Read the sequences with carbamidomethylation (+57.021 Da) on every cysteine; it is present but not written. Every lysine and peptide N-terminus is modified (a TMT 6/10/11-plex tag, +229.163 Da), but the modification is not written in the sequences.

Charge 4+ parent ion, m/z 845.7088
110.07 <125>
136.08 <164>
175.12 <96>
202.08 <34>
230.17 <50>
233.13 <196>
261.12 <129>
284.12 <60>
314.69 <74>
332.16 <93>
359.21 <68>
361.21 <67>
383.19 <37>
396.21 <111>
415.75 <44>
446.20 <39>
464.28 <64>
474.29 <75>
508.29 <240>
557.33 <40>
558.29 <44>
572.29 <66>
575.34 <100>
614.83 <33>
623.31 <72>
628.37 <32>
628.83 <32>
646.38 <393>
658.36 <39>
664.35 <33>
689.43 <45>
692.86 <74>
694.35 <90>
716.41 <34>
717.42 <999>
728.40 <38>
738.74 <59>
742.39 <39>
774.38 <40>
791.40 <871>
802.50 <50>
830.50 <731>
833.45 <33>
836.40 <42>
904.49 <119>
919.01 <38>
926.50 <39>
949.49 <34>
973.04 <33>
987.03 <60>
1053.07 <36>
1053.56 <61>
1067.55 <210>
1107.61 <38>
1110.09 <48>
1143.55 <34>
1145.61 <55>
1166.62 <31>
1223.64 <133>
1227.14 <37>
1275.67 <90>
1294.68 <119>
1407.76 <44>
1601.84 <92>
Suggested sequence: MITAALPYANGPVHIGHLAGVYIPADVYAR
Probability: 0.99
Modified residues: only the fixed ones
Calculated monoisotopic mass: 3378.8114 Da
Explained intensity: 87%
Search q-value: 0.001
Observed mass: 3378.806 Da
Residues whose order the peaks leave open: G11-V13, G16-H17, V27-A29
Matched peaks:
- H immonium, 110.07
- Y immonium, 136.08
- y1, 175.12
- cleaved tag, 230.17
- int(PY-CO), 233.13
- int(PY), 261.12
- int(PAD), 284.12
- int(PYA), 332.16
- b1, 361.21
- int(PADV), 383.19
- y7 2+, 396.21
- int(PYAN), 446.20
- b2, 474.29
- y4, 508.29
- b3-H2O, 557.33
- b3, 575.34
- y5, 623.31
- b4-H2O, 628.37
- b4, 646.38
- b17 3+, 658.36
- y6, 694.35
- b5, 717.42
- b20 3+, 738.74
- y7-NH3, 774.38
- y7, 791.40
- a6, 802.50
- b6, 830.50
- b14 2+, 833.45
- y8, 904.49
- y17 2+, 926.50
- b17 2+, 987.03
- y20 2+, 1053.07
- y20 2+ isotope, 1053.56
- y9, 1067.55
- b20 2+, 1107.61
- y21 2+, 1110.09
- y22 2+, 1145.61
- y10, 1166.62
- y11, 1223.64
- y23 2+, 1227.14
- y24 2+, 1275.67
- y12, 1294.68
- y13, 1407.76
- y15, 1601.84

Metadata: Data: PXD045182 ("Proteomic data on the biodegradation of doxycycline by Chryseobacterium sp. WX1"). organism=Chryseobacterium sp. P567. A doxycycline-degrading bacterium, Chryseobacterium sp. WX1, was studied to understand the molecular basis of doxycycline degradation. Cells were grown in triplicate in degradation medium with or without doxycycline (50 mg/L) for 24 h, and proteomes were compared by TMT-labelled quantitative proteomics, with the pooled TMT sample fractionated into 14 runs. Sample conditions: strain: WX1; material: cells; time: 24 h; medium: doxycycline degradation medium. Cleavage enzyme: trypsin. Instrument: Orbitrap Exploris 480 (fragmentation by HCD).